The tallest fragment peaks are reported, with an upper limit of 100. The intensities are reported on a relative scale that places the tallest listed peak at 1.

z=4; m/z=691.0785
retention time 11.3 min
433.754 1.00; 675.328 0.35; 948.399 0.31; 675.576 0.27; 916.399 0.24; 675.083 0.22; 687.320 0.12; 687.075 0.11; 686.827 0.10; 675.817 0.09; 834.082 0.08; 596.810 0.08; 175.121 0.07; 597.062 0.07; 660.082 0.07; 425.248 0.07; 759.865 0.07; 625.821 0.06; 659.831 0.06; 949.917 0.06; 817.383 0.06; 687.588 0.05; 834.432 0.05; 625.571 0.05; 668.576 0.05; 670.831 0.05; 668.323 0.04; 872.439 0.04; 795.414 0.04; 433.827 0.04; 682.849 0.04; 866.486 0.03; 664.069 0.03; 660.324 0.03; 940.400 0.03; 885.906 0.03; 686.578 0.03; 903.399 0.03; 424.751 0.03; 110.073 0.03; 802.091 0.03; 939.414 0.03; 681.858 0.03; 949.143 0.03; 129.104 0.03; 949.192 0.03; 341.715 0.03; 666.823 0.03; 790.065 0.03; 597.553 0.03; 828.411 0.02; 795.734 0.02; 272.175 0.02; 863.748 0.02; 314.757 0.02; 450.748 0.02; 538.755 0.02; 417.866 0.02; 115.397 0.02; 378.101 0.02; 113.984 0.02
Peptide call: M(ox)DDGSNYEGRGTERPVDPSHLTRR
Est. probability: 60%
Observed mass: 2760.285 Da
Explained peaks:
  110.07 imm H
  175.12 y1
  341.72 y5²⁺
  378.10 b3
  424.75 y7-H2O²⁺
  425.25 y7-NH3²⁺
  433.75 y7²⁺
  596.81 y21⁴⁺
  597.06 y21⁴⁺ iso1
  675.08 precursor-CH4SO⁴⁺
  675.33 precursor-CH4SO⁴⁺ iso1
  675.58 precursor-CH4SO⁴⁺ iso2
  686.58 precursor-H2O⁴⁺
  686.83 precursor-NH3⁴⁺
  687.08 precursor-NH3⁴⁺ iso1
  687.32 precursor-NH3⁴⁺ iso2
  795.41 y21³⁺
  866.49 y7
  939.41 b17-H2O²⁺
  948.40 b17²⁺

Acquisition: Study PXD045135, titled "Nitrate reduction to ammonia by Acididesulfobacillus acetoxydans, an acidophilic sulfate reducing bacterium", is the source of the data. Organism(s): Acididesulfobacillus acetoxydans. Recorded for this sample: strain: DSM 29876; material: cells; medium: anoxic basal medium with glycerol and yeast extract; time: mid-exponential phase; treatment: sulfate as electron acceptor (20 mM sulfate). Cleavage enzyme: trypsin. Instrument = Orbitrap Exploris 480; fragmentation = HCD.